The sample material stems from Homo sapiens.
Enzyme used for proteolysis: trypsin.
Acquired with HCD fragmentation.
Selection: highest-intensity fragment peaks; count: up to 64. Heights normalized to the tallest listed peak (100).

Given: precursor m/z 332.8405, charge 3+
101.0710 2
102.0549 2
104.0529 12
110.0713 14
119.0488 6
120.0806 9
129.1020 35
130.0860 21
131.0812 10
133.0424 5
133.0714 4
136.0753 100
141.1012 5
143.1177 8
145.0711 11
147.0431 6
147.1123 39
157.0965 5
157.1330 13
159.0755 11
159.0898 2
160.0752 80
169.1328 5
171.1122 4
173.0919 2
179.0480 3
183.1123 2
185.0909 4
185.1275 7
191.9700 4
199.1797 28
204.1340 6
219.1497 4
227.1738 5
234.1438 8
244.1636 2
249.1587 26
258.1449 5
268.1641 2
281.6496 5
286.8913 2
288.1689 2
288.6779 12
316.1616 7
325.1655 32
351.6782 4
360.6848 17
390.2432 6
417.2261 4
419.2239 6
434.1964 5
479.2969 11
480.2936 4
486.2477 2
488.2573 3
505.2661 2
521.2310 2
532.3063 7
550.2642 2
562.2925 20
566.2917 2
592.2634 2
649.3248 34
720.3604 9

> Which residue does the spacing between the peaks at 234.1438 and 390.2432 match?
Observed 156.0994, residue mass 156.1011, matched to arginine (R).

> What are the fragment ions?
y1-H2O+ 129.1020, y1-NH3+ 130.0860, int AS-CO 131.0812, imm(Y) 136.0753, y1+ 147.1123, int LA-CO 157.1330, int AS 159.0755, int LA 185.1275, y2+ 234.1438, a2+ 249.1587, y5++ 281.6496, y6-H2O++ 316.1616, y6++ 325.1655, y7-H2O++ 351.6782, y7++ 360.6848, y3+ 390.2432, y8++ 417.2261, y4+ 505.2661, y5+ 562.2925, y6+ 649.3248, y7+ 720.3604

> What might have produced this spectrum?
  YLASGDRSK 99%

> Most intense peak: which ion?
The annotation at m/z 136.0753 is imm(Y), which stands for the immonium ion of tyrosine.

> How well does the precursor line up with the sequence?
Computed m/z 332.8418, giving -3.9 ppm error.